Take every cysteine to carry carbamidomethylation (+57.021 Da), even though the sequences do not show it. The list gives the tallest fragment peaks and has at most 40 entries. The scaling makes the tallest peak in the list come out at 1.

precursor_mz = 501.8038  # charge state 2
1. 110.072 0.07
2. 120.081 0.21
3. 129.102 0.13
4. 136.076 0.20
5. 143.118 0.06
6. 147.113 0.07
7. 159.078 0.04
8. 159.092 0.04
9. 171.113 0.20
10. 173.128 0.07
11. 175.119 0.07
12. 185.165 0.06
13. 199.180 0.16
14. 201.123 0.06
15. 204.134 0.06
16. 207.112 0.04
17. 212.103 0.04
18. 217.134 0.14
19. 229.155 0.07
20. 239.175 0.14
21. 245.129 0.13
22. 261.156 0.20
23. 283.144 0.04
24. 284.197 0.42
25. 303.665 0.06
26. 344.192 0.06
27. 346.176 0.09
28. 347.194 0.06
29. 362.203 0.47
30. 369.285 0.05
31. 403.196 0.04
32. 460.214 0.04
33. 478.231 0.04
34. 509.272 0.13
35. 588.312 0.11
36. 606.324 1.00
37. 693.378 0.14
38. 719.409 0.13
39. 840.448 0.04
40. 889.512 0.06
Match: LGLIPFTGGK
How sure: firm
Mods: none; Formula: C48H79N11O12; Monoisotopic mass: 1001.5910 Da; Share of listed intensity explained: 73%; Backbone bonds with an ion: 9 of 9; Protein match: DNA-directed RNA polymerases I and III subunit RPAC1 (NCU02533, Q7SHT0); Position in protein: 124-133; Neutral mass: 1001.593 Da; Residues the ladder does not order: none
Peak labels:
606.324  y6
362.203  y4
284.197  b3
120.081  imm. F
171.113  b2
261.156  y3
217.134  PF-28 internal
245.129  PF internal
129.102  y1-18
509.272  y5
719.409  y7
588.312  y6-18
346.176  PFT internal
147.113  y1
204.134  y2
143.118  a2
303.665  y6^2
889.512  y9
344.192  y4-18
403.196  PFTG internal
159.078  TG internal

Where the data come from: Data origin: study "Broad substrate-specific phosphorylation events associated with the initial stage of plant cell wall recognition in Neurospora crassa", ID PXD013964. Sampled organism(s): Neurospora crassa. Conditions of this sample: strain: FGSC 2489; genotype: wild type; medium: Vogel's salts, pre-grown on 2% sucrose; treatment: glucomannodextrins; dose: 2 mM; time: 2 minute. The protein sample was treated with trypsin for digestion. Instrument = Q Exactive.